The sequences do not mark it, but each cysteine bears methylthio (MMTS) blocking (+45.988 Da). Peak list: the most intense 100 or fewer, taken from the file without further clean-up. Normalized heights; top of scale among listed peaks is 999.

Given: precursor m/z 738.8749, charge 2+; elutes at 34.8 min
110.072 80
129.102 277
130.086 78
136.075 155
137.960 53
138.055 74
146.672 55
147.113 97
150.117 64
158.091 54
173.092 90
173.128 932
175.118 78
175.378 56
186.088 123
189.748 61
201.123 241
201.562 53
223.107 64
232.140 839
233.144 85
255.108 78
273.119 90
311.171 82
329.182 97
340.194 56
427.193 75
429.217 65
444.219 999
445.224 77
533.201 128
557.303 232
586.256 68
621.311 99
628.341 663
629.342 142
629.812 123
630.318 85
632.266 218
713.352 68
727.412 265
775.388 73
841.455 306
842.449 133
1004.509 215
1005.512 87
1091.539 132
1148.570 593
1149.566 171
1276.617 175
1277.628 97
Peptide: TVQGSYNVALPDGR (prob. 0.99)
Elemental formula: C63H101N19O22 | Calculated monoisotopic mass: 1475.7369 Da | Share of listed intensity explained: 78% | Backbone bonds with an ion: 11 of 13 | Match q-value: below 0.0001 | Neutral mass: 1475.735 Da
Ion assignments: imm(Y) 136.075 | y1-NH3 158.091 | a2 173.128 | y1 175.118 | internal QG 186.088 | b2 201.123 | y2 232.140 | y2 13C 233.144 | internal QGS-H2O 255.108 | internal QGS 273.119 | b3-H2O 311.171 | b3 329.182 | y4-NH3 427.193 | y4 444.219 | y4 13C 445.224 | y5 557.303 | y6 628.341 | y6 13C 629.342 | y12-H2O²⁺ 629.812 | y12-H2O²⁺ 13C 630.318 | y7 727.412 | y8 841.455 | y9 1004.509 | y9 13C 1005.512 | y10 1091.539 | y11 1148.570 | y11 13C 1149.566 | y12 1276.617 | y12 13C 1277.628

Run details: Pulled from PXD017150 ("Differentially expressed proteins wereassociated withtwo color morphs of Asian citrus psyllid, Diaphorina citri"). Species sampled: Diaphorina citri. The peptides come from proteins digested with trypsin. The instrument in this experiment was Q Exactive.